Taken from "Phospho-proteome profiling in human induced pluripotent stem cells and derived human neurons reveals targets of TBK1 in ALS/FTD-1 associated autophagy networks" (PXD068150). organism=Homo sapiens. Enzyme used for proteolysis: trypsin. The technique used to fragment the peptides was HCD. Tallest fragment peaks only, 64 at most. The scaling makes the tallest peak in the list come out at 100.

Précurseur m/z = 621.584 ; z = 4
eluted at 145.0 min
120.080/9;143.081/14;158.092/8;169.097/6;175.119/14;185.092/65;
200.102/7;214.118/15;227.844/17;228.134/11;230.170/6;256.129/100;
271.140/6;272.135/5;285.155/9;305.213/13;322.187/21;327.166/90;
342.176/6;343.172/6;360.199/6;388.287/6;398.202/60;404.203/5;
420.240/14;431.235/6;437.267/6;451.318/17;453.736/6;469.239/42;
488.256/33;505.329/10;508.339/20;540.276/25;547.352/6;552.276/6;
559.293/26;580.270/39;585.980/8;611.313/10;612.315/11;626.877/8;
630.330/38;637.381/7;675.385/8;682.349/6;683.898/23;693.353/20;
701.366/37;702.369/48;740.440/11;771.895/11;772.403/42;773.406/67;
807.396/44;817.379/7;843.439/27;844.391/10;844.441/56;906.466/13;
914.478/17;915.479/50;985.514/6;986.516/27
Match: [TMTpro]-DC[Carbamidomethyl]LNVLNK[TMTpro]S[Phospho]NEGK[TMTpro]
How sure: 99%
Not ruled out: none found
Chemical formula: C84[13C]21H179N22[15N]6O35PS; Explained intensity: 17%; Bonds covered: 8 of 12; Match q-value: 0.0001
What each peak is:
intact tag: 305.21
b1: 420.24
y1: 451.32
y2: 508.34
a2: 552.28
b2: 580.27
y6-H3PO4++: 626.88
y3: 637.38
y7-H3PO4++: 683.90
b3: 693.35
y8-H3PO4++: 740.44
b4: 807.40
b5: 906.47